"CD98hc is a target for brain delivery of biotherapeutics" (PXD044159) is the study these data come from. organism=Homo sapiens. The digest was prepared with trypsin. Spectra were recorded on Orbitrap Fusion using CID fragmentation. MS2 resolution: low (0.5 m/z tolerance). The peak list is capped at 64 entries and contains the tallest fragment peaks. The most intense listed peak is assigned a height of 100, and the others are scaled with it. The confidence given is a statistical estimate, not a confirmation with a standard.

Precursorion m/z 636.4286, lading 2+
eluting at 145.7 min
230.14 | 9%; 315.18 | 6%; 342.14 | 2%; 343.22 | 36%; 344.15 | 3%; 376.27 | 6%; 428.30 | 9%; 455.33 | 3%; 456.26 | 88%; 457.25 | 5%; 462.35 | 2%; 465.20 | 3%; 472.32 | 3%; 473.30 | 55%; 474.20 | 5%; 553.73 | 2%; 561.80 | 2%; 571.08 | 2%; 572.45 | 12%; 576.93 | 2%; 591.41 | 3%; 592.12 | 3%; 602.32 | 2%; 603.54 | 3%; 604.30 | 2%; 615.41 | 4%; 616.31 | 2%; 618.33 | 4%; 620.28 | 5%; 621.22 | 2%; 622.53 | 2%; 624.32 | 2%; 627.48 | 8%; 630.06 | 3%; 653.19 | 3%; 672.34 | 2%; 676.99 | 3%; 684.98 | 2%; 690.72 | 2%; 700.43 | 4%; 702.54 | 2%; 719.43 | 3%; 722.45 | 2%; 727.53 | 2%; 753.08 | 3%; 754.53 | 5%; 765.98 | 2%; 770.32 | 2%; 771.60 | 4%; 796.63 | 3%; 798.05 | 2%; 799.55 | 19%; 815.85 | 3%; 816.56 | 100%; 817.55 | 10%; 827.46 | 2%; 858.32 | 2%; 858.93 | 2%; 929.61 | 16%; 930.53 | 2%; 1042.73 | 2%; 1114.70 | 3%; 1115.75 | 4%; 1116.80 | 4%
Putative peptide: [+229.1629]-LIPFVPK[+229.1629]
P(correct): 0.99
Next best: none in contention
Chemical formula: C58[13C]8H108N10[15N]2O12; Calculated mass: 1270.8419 Da; Explained intensity: 75%; Bonds covered: 6 of 6; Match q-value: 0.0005; Protein: HHIP-like protein 1 (HHIPL1, Q96JK4); Organism: Homo sapiens; Residues whose order the peaks leave open: none
Assigned peaks:
- a1, 315.18
- b1, 343.22
- y1, 376.27
- a2, 428.30
- y2-18, 455.33
- b2, 456.26
- b2 isotope, 457.25
- y2, 473.30
- y2 isotope, 474.20
- y3, 572.45
- parent-18(2+), 627.48
- b4, 700.43
- y4, 719.43
- b5, 799.55
- y5, 816.56
- y5 isotope, 817.55
- y6, 929.61
- y6 isotope, 930.53